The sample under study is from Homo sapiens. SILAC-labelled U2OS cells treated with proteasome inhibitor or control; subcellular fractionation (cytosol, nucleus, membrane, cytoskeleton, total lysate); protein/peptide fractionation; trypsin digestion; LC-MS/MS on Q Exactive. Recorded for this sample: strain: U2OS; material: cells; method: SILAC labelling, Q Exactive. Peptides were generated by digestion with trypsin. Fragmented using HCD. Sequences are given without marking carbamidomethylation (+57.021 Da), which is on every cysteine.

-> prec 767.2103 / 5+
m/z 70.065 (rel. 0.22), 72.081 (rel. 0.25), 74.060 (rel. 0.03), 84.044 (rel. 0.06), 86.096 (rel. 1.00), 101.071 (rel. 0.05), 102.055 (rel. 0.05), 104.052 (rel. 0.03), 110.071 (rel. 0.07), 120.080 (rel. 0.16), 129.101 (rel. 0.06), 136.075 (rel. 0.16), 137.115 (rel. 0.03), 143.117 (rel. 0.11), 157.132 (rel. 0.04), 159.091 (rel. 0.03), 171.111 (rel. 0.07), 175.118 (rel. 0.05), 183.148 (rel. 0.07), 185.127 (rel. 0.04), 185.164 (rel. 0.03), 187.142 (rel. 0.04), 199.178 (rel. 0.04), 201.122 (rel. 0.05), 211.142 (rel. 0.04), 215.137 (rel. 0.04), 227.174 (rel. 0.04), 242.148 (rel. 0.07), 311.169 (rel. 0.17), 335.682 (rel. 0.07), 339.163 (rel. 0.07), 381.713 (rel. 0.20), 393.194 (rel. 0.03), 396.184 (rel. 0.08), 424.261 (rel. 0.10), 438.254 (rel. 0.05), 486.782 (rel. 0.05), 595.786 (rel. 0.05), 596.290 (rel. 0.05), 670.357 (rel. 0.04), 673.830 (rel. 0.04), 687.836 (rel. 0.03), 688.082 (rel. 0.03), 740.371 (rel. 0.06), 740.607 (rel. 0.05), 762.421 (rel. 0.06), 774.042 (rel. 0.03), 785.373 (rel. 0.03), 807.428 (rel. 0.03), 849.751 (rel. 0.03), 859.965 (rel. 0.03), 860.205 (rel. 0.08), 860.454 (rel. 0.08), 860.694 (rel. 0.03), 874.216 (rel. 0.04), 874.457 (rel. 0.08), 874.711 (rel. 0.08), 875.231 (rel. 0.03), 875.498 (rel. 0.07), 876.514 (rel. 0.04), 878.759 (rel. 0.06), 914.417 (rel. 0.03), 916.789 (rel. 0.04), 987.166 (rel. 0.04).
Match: [Gln->pyro-Glu]-QGGLGPIRIPLLSDLTHQISKDYGVYLEDSGHTLR (prob. 0.90)
Chemical formula: C171H271N47O53
Precursor error: +5.1 ppm
Explained intensity: 75%
Backbone bonds with an ion: 13 of 34
Source protein: Peroxiredoxin-4 (PRDX4, Q13162)
Fragment matches: 70.065 immonium P, 72.081 immonium V, 74.060 immonium T, 84.044 a1, 86.096 immonium L/I, 101.071 immonium Q, 102.055 immonium E, 110.071 immonium H, 136.075 immonium Y, 143.117 internal GL-CO, 171.111 internal GL, 175.118 y1, 183.148 internal PI-CO, 187.142 internal LT-CO, 199.178 internal LL-CO, 201.122 internal LS, 211.142 internal PI, 215.137 internal LT, 227.174 internal LL, 242.148 internal QI, 311.169 a4, 335.682 y6²⁺, 339.163 b4, 381.713 b8²⁺, 393.194 y7²⁺, 396.184 b5, 424.261 internal GPIR, 438.254 b9²⁺, 486.782 b10²⁺, 595.786 y10²⁺, 596.290 y10²⁺ M+1, 670.357 y6, 673.830 y12²⁺, 762.421 b8, 785.373 y7, 849.751 y22³⁺, 875.498 b9, 878.759 y23³⁺, 914.417 y8